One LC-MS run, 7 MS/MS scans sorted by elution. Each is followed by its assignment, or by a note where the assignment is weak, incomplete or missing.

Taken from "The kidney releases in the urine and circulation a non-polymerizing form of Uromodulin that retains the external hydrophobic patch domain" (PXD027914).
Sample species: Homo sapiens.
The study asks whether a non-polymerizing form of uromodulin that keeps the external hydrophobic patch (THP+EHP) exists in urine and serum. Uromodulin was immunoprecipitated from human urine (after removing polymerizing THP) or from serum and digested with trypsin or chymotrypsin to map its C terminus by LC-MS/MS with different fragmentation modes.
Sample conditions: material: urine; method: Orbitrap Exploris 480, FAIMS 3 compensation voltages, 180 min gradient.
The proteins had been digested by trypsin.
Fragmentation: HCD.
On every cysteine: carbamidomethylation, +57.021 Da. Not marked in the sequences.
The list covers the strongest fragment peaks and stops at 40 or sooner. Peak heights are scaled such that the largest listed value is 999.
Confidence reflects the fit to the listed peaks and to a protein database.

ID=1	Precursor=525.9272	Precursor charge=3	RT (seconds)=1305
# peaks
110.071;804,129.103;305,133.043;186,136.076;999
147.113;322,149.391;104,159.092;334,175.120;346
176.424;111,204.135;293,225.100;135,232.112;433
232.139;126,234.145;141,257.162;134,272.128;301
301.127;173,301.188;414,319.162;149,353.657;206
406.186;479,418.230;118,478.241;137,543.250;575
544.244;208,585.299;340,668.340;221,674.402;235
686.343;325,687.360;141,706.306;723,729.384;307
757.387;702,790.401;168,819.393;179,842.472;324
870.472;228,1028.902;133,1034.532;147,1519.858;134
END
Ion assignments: y1 (175.120), y3 (406.186), y4 (543.250), y4++ (272.128), y5 (706.306), y5++ (353.657), y6 (819.393), b5 (585.299), b6 (686.343), b7 (757.387), b8 (870.472), b6-H2O (668.340), a8 (842.472), internal YH (301.127), immonium H (110.071), immonium C(cam) (133.043), immonium Y (136.076)
Shortlist:
1. LRAEDTALYHCAR - confident

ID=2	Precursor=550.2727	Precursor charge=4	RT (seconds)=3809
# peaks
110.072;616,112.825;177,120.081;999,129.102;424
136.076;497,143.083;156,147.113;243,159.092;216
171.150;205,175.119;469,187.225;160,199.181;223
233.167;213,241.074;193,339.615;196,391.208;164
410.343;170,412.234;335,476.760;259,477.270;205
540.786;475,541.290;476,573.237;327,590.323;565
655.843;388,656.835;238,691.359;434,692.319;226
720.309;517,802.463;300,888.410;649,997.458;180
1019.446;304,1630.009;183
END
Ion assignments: y1 (175.119), y7++ (412.234), y8++ (476.760), y9++ (540.786), y10++ (590.323), y11++ (655.843), y12++ (691.359), b5 (573.237), b6 (720.309), b8 (888.410), b9 (1019.446), a6 (692.319), immonium H (110.072), immonium F (120.081), y9++ M+1 (541.290)
Shortlist:
1. D[Dehydrated]GFRDFPAMVQELHQGGRR - tentative
2. DGFRD[Dehydrated]FPAMVQELHQGGRR - tentative

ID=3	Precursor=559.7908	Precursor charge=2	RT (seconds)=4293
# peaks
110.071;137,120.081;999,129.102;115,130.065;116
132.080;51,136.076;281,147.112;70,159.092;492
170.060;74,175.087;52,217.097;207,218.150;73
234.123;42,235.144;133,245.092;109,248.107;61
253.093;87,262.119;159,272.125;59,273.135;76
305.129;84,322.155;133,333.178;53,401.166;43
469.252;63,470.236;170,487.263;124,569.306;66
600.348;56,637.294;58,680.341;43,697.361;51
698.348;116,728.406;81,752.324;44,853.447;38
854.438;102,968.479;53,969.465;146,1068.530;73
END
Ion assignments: y4 (487.263), y5 (600.348), y6 (728.406), y4-H2O (469.252), y4-NH3 (470.236), immonium F (120.081), immonium W (159.092)
Shortlist:
1. FGWQLPNTR - fairly confident

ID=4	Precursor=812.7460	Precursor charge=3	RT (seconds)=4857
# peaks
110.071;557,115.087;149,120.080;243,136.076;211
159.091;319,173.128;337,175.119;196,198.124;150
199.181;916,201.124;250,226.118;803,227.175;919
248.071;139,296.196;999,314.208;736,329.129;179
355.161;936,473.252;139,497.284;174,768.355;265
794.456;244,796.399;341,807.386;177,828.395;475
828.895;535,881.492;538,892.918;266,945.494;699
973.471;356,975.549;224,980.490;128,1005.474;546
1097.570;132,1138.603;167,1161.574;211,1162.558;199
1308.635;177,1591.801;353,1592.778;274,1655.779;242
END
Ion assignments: y8 (945.494), y8++ (473.252), y10 (1161.574), y11 (1308.635), y14 (1655.779), y14++ (828.395), y15++ (892.918), y17++ (1005.474), b2 (227.175), b3 (314.208), y8-CH4SO (881.492), y10-CH4SO (1097.570), y14-CH4SO++ (796.399), y17-CH4SO++ (973.471), b3-H2O (296.196), a2 (199.181), internal LS-CO (173.128), internal PQ-CO (198.124), internal LS (201.124), internal PQ (226.118), internal PQE (355.161), immonium F (120.080), immonium Y (136.076), y14++ M+1 (828.895)
Shortlist:
1. LLSLPQEPYSFSEPAQQAM[Oxidation]RK - fairly confident

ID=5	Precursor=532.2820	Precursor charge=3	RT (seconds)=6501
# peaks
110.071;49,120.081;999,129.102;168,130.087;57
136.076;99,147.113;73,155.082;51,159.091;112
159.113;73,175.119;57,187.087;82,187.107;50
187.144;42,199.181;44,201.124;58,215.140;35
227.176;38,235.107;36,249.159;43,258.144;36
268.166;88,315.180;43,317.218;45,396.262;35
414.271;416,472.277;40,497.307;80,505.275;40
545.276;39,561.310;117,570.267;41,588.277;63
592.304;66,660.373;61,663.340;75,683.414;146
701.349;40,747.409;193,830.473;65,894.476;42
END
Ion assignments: y1 (147.113), y3 (317.218), y3++ (159.113), y4 (414.271), y5 (561.310), y6 (660.373), y7 (747.409), y8 (894.476), b4 (588.277), y1-H2O (129.102), y1-NH3 (130.087), y4-H2O (396.262), y5-CH4SO (497.307), y8-CH4SO (830.473), b4-H2O (570.267), internal PG (155.082), internal SV (187.107), internal TL-CO (187.144), internal TL (215.140), internal FS (235.107), internal KE (258.144), internal PGL (268.166), internal KETL (472.277), immonium F (120.081), immonium W (159.091)
Shortlist:
1. [Carbamyl]-WKETLFSVM[Oxidation]PGLK - leaning
2. WK[Carbamyl]ETLFSVM[Oxidation]PGLK - doubtful

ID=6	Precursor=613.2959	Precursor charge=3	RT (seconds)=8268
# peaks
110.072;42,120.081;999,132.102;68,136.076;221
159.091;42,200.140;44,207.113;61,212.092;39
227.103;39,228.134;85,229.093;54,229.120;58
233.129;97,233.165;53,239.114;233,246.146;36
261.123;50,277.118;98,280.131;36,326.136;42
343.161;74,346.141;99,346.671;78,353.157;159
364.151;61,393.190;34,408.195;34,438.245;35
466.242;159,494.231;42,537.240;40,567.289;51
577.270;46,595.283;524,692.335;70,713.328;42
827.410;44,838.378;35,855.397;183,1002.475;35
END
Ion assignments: y1 (132.102), y2 (246.146), b2 (239.114), b3 (353.157), b4 (466.242), b5 (595.283), b6 (692.335), b6++ (346.671), b7 (855.397), b8 (1002.475), y2-H2O (228.134), y2-NH3 (229.120), y3-NH3 (343.161), b5-H2O (577.270), b7-NH3 (838.378), a4 (438.245), a5 (567.289), a7 (827.410), internal EP (227.103), internal NN (229.093), internal PY-CO (233.129), internal PY (261.123), internal FE (277.118), internal FES-H2O (346.141), internal FES (364.151), internal PYF (408.195), immonium H (110.072), immonium F (120.081), immonium Y (136.076)
Shortlist:
1. THNLEPYFESFINNL - confident

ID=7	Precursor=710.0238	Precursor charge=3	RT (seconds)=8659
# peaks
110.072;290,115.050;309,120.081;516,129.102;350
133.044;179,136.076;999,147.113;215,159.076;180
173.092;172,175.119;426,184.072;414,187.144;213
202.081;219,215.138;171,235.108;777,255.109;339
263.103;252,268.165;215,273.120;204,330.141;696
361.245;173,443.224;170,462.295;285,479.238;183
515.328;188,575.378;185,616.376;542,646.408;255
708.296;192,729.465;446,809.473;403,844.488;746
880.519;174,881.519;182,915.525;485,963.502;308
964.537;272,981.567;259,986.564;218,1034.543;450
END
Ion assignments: y1 (175.119), y4 (515.328), y5 (616.376), y6 (729.465), y7 (844.488), y8 (915.525), y9 (986.564), b2 (263.103), b6-H2O (708.296), a2 (235.108), internal SA (159.076), internal AT (173.092), internal TI-CO (187.144), internal TI (215.138), immonium F (120.081), immonium Y (136.076)
Shortlist:
1. DFYQATISESAAN[Deamidated]LTQVLR - fairly confident